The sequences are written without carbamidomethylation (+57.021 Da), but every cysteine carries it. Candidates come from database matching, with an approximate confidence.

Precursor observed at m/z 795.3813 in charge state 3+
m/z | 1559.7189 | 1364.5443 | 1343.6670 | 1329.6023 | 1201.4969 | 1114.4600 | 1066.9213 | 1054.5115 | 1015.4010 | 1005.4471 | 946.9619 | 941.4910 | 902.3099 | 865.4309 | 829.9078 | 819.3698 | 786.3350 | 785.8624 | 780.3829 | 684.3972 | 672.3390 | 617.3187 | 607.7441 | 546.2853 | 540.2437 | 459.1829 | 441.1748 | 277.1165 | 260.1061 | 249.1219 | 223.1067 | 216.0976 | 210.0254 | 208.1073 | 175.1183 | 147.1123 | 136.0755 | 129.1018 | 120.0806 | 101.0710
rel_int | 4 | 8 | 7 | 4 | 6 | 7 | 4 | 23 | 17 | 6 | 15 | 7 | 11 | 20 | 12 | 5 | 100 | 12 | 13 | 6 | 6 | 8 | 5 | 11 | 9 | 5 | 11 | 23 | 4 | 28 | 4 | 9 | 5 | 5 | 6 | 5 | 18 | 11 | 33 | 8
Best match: FESQYAVSEPLKADSDAPTNSK
Est. probability: 99%
Theoretical neutral mass: 2383.1179 Da | Bonds covered: 11 of 21 | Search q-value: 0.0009 | Order taken from the database: F1-E2, S3-Q4, S8-E9, P10-K12, A13-D14, S15-D16, P18-S21
Peak labels:
147.1123: y1
546.2853: y5
617.3187: y6
819.3698: y8
1005.4471: y10
1343.6670: y13
672.3390: y13++
1559.7189: y15
780.3829: y15++
829.9078: y16++
865.4309: y17++
946.9619: y18++
1054.5115: y20++
277.1165: b2
129.1018: y1-H2O
249.1219: a2
216.0976: int. SQ
101.0710: Imm-Q
120.0806: Imm-F
136.0755: Imm-Y

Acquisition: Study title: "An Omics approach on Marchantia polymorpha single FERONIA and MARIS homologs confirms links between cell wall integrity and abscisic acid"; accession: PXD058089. Sampled organism(s): Marchantia polymorpha. Recorded for this sample: run type: fraction series; material: thallus with rhizoids; pooled conditions: Tak-1, Tak-2, Mpfer-1, Mpmri-1; extract: strong cation exchange fractionation; fraction: SCX fraction 5. Digested with trypsin. Fragmentation was carried out by HCD, with Q Exactive Plus as the instrument.